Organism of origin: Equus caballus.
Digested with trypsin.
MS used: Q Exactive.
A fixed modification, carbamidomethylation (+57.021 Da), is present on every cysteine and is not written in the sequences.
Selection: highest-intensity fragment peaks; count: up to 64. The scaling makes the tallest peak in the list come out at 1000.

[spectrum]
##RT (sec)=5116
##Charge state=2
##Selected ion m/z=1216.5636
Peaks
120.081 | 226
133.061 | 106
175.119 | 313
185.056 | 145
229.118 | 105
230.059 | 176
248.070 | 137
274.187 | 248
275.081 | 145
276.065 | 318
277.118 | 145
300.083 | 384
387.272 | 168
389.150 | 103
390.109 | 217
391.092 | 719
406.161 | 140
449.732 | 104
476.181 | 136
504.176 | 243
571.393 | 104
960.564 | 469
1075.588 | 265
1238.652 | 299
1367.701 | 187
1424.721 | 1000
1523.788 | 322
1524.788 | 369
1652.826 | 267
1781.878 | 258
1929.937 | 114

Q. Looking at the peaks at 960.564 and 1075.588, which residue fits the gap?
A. Observed difference: 115.024. Matching residue: aspartate (D). Residue mass: 115.027.

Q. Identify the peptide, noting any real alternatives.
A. N(+0.98)CDLFEEVGEYDFQNALIVR (0.95)

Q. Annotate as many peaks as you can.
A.
- 120.081: imm. F
- 175.119: y1
- 229.118: internal-DL
- 248.070: a2
- 274.187: y2
- 276.065: b2
- 277.118: internal-FE
- 387.272: y3
- 389.150: internal-CDL
- 391.092: b3
- 406.161: internal-FEE
- 476.181: a4
- 504.176: b4
- 571.393: y5
- 960.564: y8
- 1075.588: y9
- 1238.652: y10
- 1367.701: y11
- 1424.721: y12
- 1523.788: y13
- 1524.788: y13 iso1
- 1652.826: y14
- 1781.878: y15

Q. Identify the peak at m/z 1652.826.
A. You are looking at y14 at m/z 1652.826, which corresponds to the last 14 residues (EVGEYDFQNALIVR), charge 1+.